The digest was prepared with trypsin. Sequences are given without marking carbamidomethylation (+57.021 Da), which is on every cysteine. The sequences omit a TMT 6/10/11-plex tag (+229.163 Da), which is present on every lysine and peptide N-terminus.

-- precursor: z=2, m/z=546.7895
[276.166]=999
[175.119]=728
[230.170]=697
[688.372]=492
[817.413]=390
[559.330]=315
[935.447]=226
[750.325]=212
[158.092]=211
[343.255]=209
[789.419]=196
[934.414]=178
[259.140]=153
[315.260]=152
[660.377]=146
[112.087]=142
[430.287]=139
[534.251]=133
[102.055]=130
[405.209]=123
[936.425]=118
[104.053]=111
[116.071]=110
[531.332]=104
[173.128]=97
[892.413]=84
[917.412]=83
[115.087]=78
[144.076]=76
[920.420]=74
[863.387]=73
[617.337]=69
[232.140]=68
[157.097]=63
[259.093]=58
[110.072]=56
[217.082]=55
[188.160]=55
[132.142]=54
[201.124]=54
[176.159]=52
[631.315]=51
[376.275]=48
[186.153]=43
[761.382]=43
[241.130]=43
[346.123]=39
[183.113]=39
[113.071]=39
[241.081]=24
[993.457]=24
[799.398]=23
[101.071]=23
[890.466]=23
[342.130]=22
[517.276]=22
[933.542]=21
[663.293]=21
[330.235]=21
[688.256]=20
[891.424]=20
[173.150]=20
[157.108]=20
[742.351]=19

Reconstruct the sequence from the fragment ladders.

The neutral mass is 1091.564 Da for the 2+ precursor at m/z 546.7895.

y series read C-terminus first; origin at water plus a proton (19.018):
y1 175.119: +156.101 = R
y2 276.166: +101.047 = T
y3 405.209: +129.043 = E
y4 534.251: +129.042 = E
y5 663.293: +129.042 = E
y6 750.325: +87.032 = S
From: last y ion; to: whole peptide (MH+); difference: 342.25 = L/I with the terminal +229.16

b ions: N-terminus first, starting mass one proton (1.007):
b1 343.255: +342.248 = L/I with the terminal +229.16
b2 430.287: +87.032 = S
b3 559.330: +129.043 = E
b4 688.372: +129.042 = E
b5 817.413: +129.041 = E
MH+ minus water minus the last b ion: 257.15 = a gap that could be R + T

The match is the peptide LSEEETR. Its calculated mass is 1091.566 Da. Caveat: nothing in these steps tells L from I.

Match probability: 0.99
Ion assignments: Imm-E at 102.055, Imm-R-NH3 at 112.087, y1-H2O at 157.108, y1-NH3 at 158.092, y1 at 175.119, internal SE at 217.082, cleaved tag at 230.170, internal EE-H2O at 241.081, internal EE at 259.093, y2-NH3 at 259.140, y2 at 276.166, a1 at 315.260, b1 at 343.255, internal SEE at 346.123, y3 at 405.209, b2 at 430.287, a3 at 531.332, y4 at 534.251, b3 at 559.330, a4 at 660.377, y5 at 663.293, b4 at 688.372, y6 at 750.325, a5 at 789.419, b5-H2O at 799.398, b5 at 817.413